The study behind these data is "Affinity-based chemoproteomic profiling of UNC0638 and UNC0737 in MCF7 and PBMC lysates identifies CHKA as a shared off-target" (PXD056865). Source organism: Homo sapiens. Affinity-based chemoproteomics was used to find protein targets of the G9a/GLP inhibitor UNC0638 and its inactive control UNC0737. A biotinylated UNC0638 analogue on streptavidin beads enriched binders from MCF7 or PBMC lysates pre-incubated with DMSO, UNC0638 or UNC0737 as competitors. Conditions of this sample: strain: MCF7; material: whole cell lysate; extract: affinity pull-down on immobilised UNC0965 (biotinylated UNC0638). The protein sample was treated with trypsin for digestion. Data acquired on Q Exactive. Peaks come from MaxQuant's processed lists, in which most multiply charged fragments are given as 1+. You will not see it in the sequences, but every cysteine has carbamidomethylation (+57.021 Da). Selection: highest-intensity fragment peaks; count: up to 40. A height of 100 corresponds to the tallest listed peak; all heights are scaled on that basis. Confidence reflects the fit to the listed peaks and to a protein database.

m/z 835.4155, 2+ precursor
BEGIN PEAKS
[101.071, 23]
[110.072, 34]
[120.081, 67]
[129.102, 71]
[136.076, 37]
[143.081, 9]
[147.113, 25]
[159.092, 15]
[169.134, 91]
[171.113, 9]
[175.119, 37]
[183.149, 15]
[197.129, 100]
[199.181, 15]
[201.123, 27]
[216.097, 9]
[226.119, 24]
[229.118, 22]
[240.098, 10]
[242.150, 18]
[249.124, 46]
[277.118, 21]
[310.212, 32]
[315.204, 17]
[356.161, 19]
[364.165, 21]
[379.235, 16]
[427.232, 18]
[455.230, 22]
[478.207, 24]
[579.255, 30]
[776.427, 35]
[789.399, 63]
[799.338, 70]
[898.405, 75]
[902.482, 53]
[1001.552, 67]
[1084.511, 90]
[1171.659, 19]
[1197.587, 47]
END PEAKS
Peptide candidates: {"EFPVISVVGYTNCGK": 0.99}
Calculated mass: 1668.8181 Da; Explained intensity: 64%; Source protein: Putative GTP-binding protein 6 (GTPBP6, O43824); Residues: 293-307; Residues the ladder does not order: E1-F2, P3-V4, S6-V7, G9-Y10, C13-G14
Peak assignments:
BEGIN PEAKS
[101.071, 23] "none"
[110.072, 34] "none"
[120.081, 67] "imm F"
[129.102, 71] "y_1-H2O"
[136.076, 37] "imm Y"
[143.081, 9] "none"
[147.113, 25] "y_1"
[159.092, 15] "none"
[169.134, 91] "int. PV-CO"
[171.113, 9] "none"
[175.119, 37] "none"
[183.149, 15] "none"
[197.129, 100] "int. PV"
[199.181, 15] "none"
[201.123, 27] "int. IS"
[216.097, 9] "int. TN"
[226.119, 24] "none"
[229.118, 22] "none"
[240.098, 10] "none"
[242.150, 18] "none"
[249.124, 46] "a_2"
[277.118, 21] "b_2"
[310.212, 32] "int. PVI"
[315.204, 17] "none"
[356.161, 19] "b_3-H2O"
[364.165, 21] "y_3"
[379.235, 16] "none"
[427.232, 18] "none"
[455.230, 22] "b_4-H2O"
[478.207, 24] "y_4"
[579.255, 30] "y_5"
[776.427, 35] "none"
[789.399, 63] "none"
[799.338, 70] "y_7"
[898.405, 75] "y_8"
[902.482, 53] "none"
[1001.552, 67] "none"
[1084.511, 90] "y_10"
[1171.659, 19] "none"
[1197.587, 47] "y_11"
END PEAKS